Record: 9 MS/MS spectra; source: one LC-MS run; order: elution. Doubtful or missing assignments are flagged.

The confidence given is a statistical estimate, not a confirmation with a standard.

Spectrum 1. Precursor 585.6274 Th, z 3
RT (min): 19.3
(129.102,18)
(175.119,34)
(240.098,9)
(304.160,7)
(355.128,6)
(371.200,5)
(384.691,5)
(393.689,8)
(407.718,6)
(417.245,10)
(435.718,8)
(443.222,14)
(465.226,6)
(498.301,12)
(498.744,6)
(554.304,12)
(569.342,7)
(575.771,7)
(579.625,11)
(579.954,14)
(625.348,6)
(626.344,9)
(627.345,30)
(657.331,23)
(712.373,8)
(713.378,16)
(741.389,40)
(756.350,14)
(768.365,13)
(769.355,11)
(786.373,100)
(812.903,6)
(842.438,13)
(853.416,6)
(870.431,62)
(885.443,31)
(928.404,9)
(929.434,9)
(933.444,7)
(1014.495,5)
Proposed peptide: VRELENEVEN(-nh3)EQKR (confidence 0.55) / VRELENEVENEQ(-nh3)KR (confidence 0.15)
Localization is not certain.
Precursor neutral mass: 1753.860 Da
Identified fragments under the best match:
ion	m/z
y1 +R	175.119
y5	657.331
y6 +E	786.373
y6^2+	393.689
y7 +V	885.443
y7^2+	443.222
b4	498.301
b5 +E	627.345
b6 +N	741.389
b6^2+	371.200
b7 +E	870.431
b7^2+	435.718
y6-H2O	768.365
y8-H2O^2+	498.744
a7	842.438
parent-H2O^3+	579.625
parent-NH3^3+	579.954
int(N(-nh3)EQ)	355.128

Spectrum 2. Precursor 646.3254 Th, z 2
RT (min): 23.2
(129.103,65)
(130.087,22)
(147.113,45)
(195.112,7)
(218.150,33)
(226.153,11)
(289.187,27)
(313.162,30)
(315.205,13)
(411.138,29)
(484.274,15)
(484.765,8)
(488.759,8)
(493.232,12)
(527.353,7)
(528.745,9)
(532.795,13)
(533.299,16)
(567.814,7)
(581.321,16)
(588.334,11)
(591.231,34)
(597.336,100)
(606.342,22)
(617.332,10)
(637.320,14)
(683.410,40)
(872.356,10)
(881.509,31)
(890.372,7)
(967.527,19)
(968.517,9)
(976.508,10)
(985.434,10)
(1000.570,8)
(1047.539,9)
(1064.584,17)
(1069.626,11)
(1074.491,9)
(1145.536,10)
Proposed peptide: SRS(ph)PTPPSIAAK (confidence 0.90) / S(ph)RSPTPPSIAAK (confidence 0.05)
Localization is not certain.
Mods: phosphorylation on S3
Bond coverage: 6 of 11
Source protein: Titin (Ttn, A2ASS6)
Organism: Mus musculus
Precursor neutral mass: 1290.636 Da
Identified fragments under the best match:
ion	m/z
y1 +K	147.113
y2 +A	218.150
y3 +A	289.187
y7	683.410
y9 +PT	881.509
b3 +SRS(ph)	411.138
b8	890.372
b10 +IA	1074.491
b11 +A	1145.536
y1-H2O	129.103
y1-NH3	130.087
b3-H3PO4	313.162
b5-H2O	591.231
b9-H2O^2+	493.232
b10-H2O^2+	528.745
parent-H3PO4^2+	597.336
parent-H2O^2+	637.320
int(PP)	195.112

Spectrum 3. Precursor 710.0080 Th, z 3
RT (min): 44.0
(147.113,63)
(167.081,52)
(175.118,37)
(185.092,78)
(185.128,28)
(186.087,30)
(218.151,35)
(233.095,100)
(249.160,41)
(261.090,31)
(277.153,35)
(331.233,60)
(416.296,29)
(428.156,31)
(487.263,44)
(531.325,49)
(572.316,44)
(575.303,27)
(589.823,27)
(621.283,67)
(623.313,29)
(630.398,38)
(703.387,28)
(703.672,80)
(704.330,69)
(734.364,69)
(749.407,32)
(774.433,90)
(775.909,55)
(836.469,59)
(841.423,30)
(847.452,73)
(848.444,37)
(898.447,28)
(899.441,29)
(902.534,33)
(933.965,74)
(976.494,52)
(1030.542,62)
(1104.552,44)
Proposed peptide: FTEGLRN(deam)EEATEGTMATLR via the M+1 peak (confidence 0.35) / FTEGLRNEEATEGTMATLR via the M+2 peak (confidence 0.15)
The 1 Da shift has two readings: isotope or deamidation.
Precursor neutral mass: 2127.002 Da (M+1 peak)
Identified fragments under the best match:
ion	m/z
y1 +R	175.118
y7	749.407
parent-H2O^3+	703.672

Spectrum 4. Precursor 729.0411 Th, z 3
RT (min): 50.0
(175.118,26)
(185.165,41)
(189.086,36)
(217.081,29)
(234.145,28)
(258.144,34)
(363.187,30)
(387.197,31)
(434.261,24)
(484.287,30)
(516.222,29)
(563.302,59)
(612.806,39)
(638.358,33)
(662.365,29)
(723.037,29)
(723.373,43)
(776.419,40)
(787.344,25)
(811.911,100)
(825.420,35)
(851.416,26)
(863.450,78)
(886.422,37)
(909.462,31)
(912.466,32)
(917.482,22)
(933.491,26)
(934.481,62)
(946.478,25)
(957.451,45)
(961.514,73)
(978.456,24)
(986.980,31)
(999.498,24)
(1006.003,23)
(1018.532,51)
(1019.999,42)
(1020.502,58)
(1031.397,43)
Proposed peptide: VLDRPGPPEGPLAVSDVTSEK plus a sodium ion in place of a proton (+21.982 Da), site not determined (confidence 0.90)
Source protein: Titin (Ttn, A2ASS6)
Organism: Mus musculus
Precursor neutral mass: 2184.101 Da
Identified fragments:
ion	m/z
y3 +SEK	363.187
y5 +VT	563.302
y7 +SD(na)	787.344
y9 +AV	957.451
y12^2+ +GPL	612.806
y17^2+	851.416
y19^2+ +DR	986.980
b4	484.287
b6 +PG	638.358
b9 +PPE	961.514
b10 +G	1018.532
b16^2+	811.911
b20^2+	1019.999
y2-H2O	258.144
b19-H2O^2+	946.478
a2	185.165
parent-H2O^3+	723.037
parent-NH3^3+	723.373
int(TS)	189.086
int(SE)	217.081
b20^2+ isotope	1020.502

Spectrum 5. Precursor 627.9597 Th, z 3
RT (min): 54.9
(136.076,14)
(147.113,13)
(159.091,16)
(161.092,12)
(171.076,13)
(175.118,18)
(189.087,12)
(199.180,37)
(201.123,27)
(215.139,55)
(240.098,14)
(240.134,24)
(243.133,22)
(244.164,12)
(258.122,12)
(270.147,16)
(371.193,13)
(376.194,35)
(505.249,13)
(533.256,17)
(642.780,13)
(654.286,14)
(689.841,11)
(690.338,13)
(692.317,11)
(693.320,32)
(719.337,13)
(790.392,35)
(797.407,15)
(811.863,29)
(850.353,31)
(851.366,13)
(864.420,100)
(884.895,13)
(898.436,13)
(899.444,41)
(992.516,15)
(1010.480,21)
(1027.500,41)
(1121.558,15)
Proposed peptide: LEQQVDDLEGSLEQEK and a sodium ion in place of a proton (+21.982 Da), position not fixed by the fragments (confidence 0.90)
Precursor neutral mass: 1880.857 Da
Identified fragments:
ion	m/z
y1 +K	147.113
y4 +EQE	533.256
y7 +GSL	790.392
y11^2+	642.780
y12^2+ +V	692.317
y15^2+ +EQQ	884.895
b2 +LE	243.133
b3 +Q	371.193
y14-NH3^2+	811.863
a2	215.139

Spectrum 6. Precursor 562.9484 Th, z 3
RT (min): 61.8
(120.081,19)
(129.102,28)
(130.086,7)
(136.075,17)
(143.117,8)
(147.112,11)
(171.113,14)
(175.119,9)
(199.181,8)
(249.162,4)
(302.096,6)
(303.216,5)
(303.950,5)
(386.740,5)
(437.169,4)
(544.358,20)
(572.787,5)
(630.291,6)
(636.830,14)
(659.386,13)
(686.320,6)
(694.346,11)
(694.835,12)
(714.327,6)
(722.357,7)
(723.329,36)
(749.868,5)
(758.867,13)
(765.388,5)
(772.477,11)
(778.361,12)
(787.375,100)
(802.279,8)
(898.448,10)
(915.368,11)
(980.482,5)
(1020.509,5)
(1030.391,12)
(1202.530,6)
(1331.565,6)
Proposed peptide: IGEDYISDLDQLRK plus a sodium ion in place of a proton (+21.982 Da), site not determined (confidence 0.90)
Source protein: Glycogen phosphorylase, muscle form (Pygm, Q9WUB3)
Organism: Mus musculus
Precursor neutral mass: 1685.823 Da
Identified fragments:
ion	m/z
y1 +K	147.112
y2 +R	303.216
y4 +QL	544.358
y5 +D	659.386
y6 +L	772.477
y6^2+	386.740
y10^2+	636.830
y11^2+ +D	694.346
y12^2+ +E	758.867
y13^2+ +G	787.375
b2 +IG	171.113
b7	778.361
b8 +D(na)	915.368
y1-H2O	129.102
y1-NH3	130.086
y12-H2O^2+	749.868
a2	143.117
int(GED)	302.096
Imm-Y	136.075

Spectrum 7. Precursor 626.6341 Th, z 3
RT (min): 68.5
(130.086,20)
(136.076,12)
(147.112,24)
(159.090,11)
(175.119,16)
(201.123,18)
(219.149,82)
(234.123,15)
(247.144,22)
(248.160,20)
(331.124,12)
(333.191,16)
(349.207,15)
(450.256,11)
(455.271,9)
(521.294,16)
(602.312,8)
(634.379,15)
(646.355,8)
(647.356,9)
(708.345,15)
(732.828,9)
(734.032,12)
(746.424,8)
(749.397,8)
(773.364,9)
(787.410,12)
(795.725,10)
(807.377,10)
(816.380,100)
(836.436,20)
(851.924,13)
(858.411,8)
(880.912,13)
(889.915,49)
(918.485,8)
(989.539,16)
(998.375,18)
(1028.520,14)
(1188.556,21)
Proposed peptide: VFSENLC(cam)GLSDLATTTK + a sodium ion in place of a proton (+21.982 Da) (site open) (confidence 0.90)
Source protein: Myosin-binding protein H (Mybph, P70402)
Organism: Mus musculus
Precursor neutral mass: 1876.880 Da
Identified fragments:
ion	m/z
y1 +K	147.112
y2 +T	248.160
y3 +T	349.207
y4 +T	450.256
y5 +A	521.294
y6 +L	634.379
y8 +SD(na)	858.411
y10 +GL	1028.520
y11 +C(cam)	1188.556
y13^2+ +NL	708.345
y15^2+ +SE	816.380
y16^2+ +F	889.915
b2 +VF	247.144
y1-NH3	130.086
y15-H2O^2+	807.377
y16-H2O^2+	880.912
a2	219.149
int(LS)	201.123
int(SEN)	331.124

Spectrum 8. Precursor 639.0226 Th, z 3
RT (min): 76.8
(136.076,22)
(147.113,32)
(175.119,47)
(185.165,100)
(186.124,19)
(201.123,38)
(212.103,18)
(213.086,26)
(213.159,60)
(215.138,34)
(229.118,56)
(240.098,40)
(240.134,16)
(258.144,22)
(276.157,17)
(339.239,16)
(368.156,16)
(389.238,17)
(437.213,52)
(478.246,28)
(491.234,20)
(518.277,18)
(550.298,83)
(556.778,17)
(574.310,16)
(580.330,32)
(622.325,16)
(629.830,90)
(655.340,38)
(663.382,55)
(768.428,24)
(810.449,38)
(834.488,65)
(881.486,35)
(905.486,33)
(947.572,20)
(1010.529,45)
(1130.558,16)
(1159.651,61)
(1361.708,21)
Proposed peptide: LVVEISDPDLPLKW(ox)FK (confidence 0.30) / LVVEISDPDLP(ox)LKWFK (confidence 0.10)
Localization is not certain.
Precursor neutral mass: 1914.046 Da
Identified fragments under the best match:
ion	m/z
y1 +K	147.113
y6	834.488
y7 +L	947.572
y9 +PD	1159.651
y9^2+	580.330
y11 +SD	1361.708
b2 +LV	213.159
y3-H2O	478.246
a2	185.165
int(PLK)	339.239

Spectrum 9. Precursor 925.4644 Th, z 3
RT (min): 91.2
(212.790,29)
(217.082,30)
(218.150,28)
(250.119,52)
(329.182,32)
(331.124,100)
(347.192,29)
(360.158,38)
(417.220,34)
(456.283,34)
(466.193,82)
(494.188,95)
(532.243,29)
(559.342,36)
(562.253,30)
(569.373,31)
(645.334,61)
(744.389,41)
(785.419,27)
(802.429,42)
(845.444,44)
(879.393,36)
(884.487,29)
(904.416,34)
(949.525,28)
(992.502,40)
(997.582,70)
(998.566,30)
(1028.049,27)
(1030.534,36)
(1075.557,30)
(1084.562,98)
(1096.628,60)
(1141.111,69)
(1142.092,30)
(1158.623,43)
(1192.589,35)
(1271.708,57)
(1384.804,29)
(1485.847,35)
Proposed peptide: TDNYIN(deam)GEYFATIIKEVGADLVEAK (confidence 0.90)
Mods: deamidation on N6
Bond coverage: 13 of 24
Source protein: AMP deaminase 1 (Ampd1, Q3V1D3)
Organism: Mus musculus
Precursor neutral mass: 2773.371 Da
Identified fragments:
ion	m/z
y2 +AK	218.150
y3 +E	347.192
y5 +LV	559.342
y8 +GAD	802.429
y10 +EV	1030.534
y11 +K	1158.623
y12 +I	1271.708
y13 +I	1384.804
y14 +T	1485.847
y20^2+	1084.562
y21^2+ +I	1141.111
b2 +TD	217.082
b3 +N	331.124
b4 +Y	494.188
y3-H2O	329.182
y20-H2O^2+	1075.557
a4	466.193

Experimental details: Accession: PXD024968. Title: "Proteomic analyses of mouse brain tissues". The sample originates from Mus musculus. The peptides come from proteins digested with trypsin. Instrument used: Q Exactive HF. Fragmentation used: HCD.